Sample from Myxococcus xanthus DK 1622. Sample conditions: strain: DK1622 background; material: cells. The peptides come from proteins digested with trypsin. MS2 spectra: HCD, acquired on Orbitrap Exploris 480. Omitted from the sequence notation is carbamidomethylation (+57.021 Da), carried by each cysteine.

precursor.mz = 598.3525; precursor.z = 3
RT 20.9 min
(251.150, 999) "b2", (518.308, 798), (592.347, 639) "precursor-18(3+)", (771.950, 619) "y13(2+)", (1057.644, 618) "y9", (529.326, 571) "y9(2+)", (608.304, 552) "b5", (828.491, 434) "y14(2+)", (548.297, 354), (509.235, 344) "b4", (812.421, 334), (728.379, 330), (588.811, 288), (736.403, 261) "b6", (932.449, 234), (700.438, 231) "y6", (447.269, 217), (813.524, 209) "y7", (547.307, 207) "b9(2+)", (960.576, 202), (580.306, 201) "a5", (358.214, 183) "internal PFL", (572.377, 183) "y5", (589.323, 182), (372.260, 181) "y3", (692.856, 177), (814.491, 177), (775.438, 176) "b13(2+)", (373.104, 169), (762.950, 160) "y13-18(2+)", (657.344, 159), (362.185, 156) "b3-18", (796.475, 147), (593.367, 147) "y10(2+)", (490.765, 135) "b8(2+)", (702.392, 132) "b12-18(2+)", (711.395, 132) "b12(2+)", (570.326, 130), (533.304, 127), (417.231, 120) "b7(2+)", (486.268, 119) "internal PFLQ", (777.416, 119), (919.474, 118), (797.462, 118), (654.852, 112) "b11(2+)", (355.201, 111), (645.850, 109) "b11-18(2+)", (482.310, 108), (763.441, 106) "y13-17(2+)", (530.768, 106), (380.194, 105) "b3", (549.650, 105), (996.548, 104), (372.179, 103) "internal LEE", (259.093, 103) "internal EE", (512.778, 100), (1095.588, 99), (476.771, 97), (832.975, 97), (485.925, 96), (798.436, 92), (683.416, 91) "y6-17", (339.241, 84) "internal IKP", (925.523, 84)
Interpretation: HLEEVKPFLQSIKPK
Match probability: 0.90
Not ruled out: nothing close
Molecular formula: C84H137N21O22
Precursor error: +6.1 ppm
Bond coverage: 13 of 14
Source protein: Myo-inositol-1-phosphate synthase (MXAN_0452, Q1DF51)
Protein's organism: Myxococcus xanthus